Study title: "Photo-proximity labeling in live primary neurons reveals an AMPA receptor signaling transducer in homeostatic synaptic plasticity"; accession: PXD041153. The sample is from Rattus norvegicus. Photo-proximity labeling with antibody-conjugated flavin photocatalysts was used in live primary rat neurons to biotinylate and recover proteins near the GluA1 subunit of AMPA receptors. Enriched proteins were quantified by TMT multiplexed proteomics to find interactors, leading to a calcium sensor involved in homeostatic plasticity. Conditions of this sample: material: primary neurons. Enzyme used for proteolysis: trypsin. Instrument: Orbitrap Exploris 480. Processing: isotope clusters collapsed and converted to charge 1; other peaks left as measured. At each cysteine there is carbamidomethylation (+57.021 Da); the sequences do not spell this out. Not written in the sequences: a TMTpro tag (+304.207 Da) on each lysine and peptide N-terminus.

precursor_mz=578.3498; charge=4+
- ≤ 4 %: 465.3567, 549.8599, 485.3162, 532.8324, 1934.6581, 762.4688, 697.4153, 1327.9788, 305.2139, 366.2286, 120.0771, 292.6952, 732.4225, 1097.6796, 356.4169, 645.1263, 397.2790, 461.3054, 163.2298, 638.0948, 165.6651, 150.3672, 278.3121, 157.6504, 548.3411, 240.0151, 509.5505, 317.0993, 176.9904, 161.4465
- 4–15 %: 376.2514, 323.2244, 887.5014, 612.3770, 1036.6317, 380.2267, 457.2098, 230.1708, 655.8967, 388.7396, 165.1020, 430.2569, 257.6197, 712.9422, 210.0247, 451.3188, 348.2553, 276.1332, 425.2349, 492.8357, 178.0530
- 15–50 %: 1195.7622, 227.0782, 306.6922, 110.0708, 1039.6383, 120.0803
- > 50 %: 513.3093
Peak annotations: 451.3188 y1 +K; 492.8357 y3²⁺ +TK; 549.8599 y4²⁺ +N; 1195.7622 y5 +P; 655.8967 y6²⁺ +D; 376.2514 b1 +A; 513.3093 b2 +H; 612.3770 b3 +V; 306.6922 b3²⁺; 380.2267 b4²⁺ +F; 887.5014 b5 +Q; 348.2553 a1; 485.3162 a2; 276.1332 int FQ; 110.0708 imm. H; 120.0803 imm. F; 305.2139 whole tag
Top candidate: AHVFQIDPNTKK [99%]
PTMs: only the fixed ones | Formula: C87[13C]21H175N21[15N]6O27 | Error: +1.0 ppm | Backbone bonds with an ion: 10 of 11 | From protein: Homer protein homolog 1 (Homer1, Q9Z214) | Observed mass: 2309.370 Da | Stretches of unproven order: T10-K11